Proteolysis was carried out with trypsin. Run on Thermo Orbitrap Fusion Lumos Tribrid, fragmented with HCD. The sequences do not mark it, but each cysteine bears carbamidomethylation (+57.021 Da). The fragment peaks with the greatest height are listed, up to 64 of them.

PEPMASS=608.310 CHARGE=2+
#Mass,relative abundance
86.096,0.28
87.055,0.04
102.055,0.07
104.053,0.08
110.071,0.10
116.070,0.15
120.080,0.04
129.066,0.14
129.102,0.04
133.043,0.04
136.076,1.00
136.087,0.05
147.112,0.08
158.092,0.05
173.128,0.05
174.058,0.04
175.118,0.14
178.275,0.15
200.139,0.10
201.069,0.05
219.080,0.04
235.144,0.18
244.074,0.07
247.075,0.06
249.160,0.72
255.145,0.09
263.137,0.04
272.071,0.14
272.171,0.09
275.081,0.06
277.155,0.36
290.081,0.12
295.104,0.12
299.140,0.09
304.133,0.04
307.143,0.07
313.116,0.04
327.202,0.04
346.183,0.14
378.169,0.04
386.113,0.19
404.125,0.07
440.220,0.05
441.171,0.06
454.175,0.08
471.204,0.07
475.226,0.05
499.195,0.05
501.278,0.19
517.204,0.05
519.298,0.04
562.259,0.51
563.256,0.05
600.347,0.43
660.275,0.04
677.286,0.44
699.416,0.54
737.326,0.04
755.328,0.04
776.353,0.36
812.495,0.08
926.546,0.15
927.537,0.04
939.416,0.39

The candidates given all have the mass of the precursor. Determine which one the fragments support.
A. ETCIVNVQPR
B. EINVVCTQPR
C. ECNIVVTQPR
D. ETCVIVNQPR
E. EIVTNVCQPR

Answer: C (ECNIVVTQPR). Matched b and y ions by option: 2 for A, 3 for B, 10 for C, 2 for D and 2 for E.

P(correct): 0.99
What each peak is:
86.096,L/I immonium
87.055,N immonium
102.055,a1
133.043,C(cam) immonium
158.092,y1-NH3
175.118,y1
255.145,y2-NH3
272.071,b2-H2O
272.171,y2
290.081,b2
327.202,internal-NIV
386.113,b3-H2O
404.125,b3
499.195,b4-H2O
501.278,y4
517.204,b4
600.347,y5
699.416,y6
812.495,y7
926.546,y8